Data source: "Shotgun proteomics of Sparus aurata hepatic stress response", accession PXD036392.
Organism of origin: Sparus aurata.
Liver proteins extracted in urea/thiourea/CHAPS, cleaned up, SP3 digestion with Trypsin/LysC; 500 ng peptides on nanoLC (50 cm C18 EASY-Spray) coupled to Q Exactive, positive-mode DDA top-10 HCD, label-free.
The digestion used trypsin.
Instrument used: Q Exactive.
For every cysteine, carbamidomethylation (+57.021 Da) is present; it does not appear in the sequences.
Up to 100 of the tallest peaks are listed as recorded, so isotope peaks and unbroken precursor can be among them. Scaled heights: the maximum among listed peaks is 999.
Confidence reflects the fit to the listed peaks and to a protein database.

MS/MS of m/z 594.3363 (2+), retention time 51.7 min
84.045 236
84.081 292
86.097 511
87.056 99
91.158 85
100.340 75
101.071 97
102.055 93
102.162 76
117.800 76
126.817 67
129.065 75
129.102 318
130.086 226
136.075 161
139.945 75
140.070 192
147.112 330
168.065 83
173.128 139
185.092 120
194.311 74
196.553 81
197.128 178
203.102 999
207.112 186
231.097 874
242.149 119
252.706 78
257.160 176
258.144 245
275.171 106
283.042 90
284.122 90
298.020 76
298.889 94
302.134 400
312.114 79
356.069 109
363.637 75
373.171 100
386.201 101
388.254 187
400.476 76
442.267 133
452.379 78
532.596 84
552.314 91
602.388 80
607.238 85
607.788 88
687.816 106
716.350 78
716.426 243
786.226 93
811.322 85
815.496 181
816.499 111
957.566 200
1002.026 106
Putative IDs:
1. TEAAVNTILQK: secure
PTMs: none
Formula: C51H90N14O18
Calculated mass: 1186.6558 Da
Precursor error: +1.9 ppm
Explained intensity: 66%
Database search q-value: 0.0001
From protein: Fatty acid synthase (FASN, A0A671VFH0)
Taxon: Sparus aurata
Order not fixed by the main ion series: T1-E2, T7-I8
Assigned peaks:
  147.112 y1
  275.171 y2
  388.254 y3
  602.388 y5
  716.426 y6
  815.496 y7
  957.566 y9
  231.097 b2
  302.134 b3
  373.171 b4
  129.102 y1-H2O
  130.086 y1-NH3
  257.160 y2-H2O
  258.144 y2-NH3
  284.122 b3-H2O
  203.102 a2
  242.149 internal-LQ
  386.201 internal-AVNT
  442.267 internal-NTIL
  84.045 imm. E-H2O
  84.081 imm. K-NH3
  86.097 imm. L/I
  87.056 imm. N
  101.071 imm. Q
  102.055 imm. E
  816.499 y7 M+1